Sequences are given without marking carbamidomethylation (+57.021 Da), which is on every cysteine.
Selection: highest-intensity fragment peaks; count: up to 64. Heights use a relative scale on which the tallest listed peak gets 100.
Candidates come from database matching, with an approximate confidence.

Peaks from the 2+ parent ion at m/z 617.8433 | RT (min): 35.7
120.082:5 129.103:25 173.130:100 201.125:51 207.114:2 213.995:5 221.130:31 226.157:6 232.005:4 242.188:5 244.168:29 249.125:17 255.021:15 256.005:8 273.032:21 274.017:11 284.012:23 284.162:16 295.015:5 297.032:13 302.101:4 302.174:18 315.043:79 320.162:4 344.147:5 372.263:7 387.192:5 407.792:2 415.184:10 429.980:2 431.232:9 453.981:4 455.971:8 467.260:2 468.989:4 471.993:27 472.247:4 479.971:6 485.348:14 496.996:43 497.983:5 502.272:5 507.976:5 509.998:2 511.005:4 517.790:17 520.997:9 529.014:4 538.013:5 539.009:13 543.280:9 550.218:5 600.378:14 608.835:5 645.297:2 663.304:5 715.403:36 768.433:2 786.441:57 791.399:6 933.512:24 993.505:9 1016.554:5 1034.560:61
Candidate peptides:
1. TVTFAN[Deamidated]DLKPK	99%
Mods: deamidation on N6
Molecular formula: C56H91N13O18
Theoretical neutral mass: 1233.6605 Da
Precursor mass error: +9.3 ppm
Bond coverage: 8 of 10
Source protein: Inhibitor of nuclear factor kappa-B kinase-interacting protein (IKBIP, Q70UQ0)
Protein's organism: Homo sapiens
Precursor neutral mass: 1233.672 Da
Stretches of unproven order: T1-V2, P10-K11
Peak annotations:
173.130 a2
1034.560 y9
786.441 y7
201.125 b2
715.403 y6
221.130 internal TF-CO
244.168 y2
129.103 y1-H2O
933.512 y8
302.174 b3
249.125 internal TF
284.162 b3-H2O
485.348 y4
600.378 y5
415.184 internal AN[Deamidated]DL
431.232 b4-H2O
372.263 y3
226.157 y2-H2O
1016.554 y9-H2O
120.082 imm. F
242.188 internal LK
344.147 internal N[Deamidated]DL
502.272 b5-H2O
608.835 precursor-H2O++
302.101 internal AN[Deamidated]D
320.162 internal TFA
472.247 internal N[Deamidated]DLK
467.260 y8++
768.433 y7-H2O

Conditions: The origin of the sample is Homo sapiens. Protease: trypsin. How were the ions fragmented? By HCD.